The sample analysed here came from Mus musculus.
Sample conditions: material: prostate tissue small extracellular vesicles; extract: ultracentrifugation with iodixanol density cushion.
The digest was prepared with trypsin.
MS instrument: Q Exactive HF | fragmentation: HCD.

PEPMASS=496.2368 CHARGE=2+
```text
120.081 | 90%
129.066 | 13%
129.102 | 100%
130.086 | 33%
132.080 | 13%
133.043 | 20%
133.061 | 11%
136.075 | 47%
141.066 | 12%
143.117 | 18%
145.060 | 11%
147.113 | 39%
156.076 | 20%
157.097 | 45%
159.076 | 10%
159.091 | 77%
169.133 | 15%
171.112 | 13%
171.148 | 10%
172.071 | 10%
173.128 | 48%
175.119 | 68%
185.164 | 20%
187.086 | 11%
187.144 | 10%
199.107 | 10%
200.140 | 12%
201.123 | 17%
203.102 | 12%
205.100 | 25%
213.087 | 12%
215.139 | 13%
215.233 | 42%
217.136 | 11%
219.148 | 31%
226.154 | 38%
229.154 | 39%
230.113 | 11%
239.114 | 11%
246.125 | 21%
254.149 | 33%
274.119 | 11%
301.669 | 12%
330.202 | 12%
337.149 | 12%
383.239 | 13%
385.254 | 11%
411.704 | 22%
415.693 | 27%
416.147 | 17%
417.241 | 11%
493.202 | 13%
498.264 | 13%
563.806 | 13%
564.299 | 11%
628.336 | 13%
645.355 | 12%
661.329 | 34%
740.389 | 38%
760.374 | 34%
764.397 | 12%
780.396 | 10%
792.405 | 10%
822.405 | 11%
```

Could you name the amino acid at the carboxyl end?
Lysine (K).

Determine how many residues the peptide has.
8 residues long.

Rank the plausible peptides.
GSWYDHVK (near certain)

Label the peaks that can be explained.
y1 147.113
y3 383.239
y4 498.264
y5 661.329
b2 145.060
y1-H2O 129.102
y1-NH3 130.086
y2-NH3 229.154
y6-NH3^2 415.693
Y immonium 136.075
W immonium 159.091

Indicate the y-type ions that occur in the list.
y1, y3, y4 and y5.

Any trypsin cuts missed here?
None.

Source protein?
Sulfotransferase 1C1 (Sult1c1, Q80VR3), residues 179 to 186; number of other genes with the same peptide: 1.

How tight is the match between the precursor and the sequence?
Taking 496.2352 as the calculated m/z, the error equals +3.1 ppm.